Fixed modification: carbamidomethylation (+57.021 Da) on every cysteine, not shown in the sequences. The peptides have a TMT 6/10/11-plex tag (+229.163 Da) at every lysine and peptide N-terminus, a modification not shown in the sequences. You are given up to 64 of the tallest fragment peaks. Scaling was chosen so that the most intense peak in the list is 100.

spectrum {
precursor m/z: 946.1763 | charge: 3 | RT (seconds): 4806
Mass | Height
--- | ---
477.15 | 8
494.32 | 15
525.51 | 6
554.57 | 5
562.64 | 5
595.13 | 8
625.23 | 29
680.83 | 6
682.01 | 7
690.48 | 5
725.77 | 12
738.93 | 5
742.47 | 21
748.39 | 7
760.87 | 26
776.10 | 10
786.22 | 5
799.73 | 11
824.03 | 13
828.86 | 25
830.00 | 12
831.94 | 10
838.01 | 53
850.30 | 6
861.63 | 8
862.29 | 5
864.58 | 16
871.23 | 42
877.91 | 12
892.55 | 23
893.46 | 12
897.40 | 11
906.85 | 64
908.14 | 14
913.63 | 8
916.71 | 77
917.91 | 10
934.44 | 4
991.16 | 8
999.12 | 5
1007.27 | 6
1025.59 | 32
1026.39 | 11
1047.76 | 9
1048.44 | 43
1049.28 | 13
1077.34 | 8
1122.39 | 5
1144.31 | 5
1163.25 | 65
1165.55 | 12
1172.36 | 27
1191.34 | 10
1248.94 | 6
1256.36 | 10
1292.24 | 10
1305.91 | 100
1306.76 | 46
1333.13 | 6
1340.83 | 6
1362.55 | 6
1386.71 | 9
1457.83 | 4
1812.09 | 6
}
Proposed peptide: LLSHCLLVTLASHHPADFTPAVHA (99%)
Elemental formula: C126[13C]4H203N34[15N]O34S
Monoisotopic mass: 2835.5057 Da
Error: +0.5 ppm
Matched intensity: 56%
Backbone bonds with an ion: 12 of 23
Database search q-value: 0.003
Measured neutral mass: 2835.507 Da
Peptide ends: one end was not made by the enzyme
Stretches of unproven order: L1-L2, S3-C5, L6-V8, S12-H14, P15-D17, F18-T19, P20-A21
Marked peaks: 494.32 -> y5+ | 525.51 -> b3-H2O+ | 690.48 -> b10++ | 742.47 -> y7+ | 786.22 -> y15++ | 838.01 -> b13++ or b21+++ | 871.23 -> b22+++ | 906.85 -> b14++ | 916.71 -> b23+++ | 999.12 -> y19++ | 1025.59 -> y10+ | 1048.44 -> b17++ | 1163.25 -> b19-H2O++ | 1165.55 -> b8+ | 1172.36 -> b19++ | 1191.34 -> y22++ | 1256.36 -> b21++ | 1305.91 -> b22++ | 1386.71 -> y13+ | 1457.83 -> y14+ | 1812.09 -> b14+

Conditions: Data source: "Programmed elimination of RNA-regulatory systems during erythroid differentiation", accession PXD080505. Species in the dataset: Homo sapiens and Mus musculus. Experimental condition: material: sorted blood reticulocytes; method: TMT multiplexed, SPS-MS3 with FAIMS; fraction: BPRP fraction 11. Peptides were generated by digestion with trypsin. Ion dissociation was performed by CID. Fragments were measured at unit resolution, so match them within 0.5 m/z.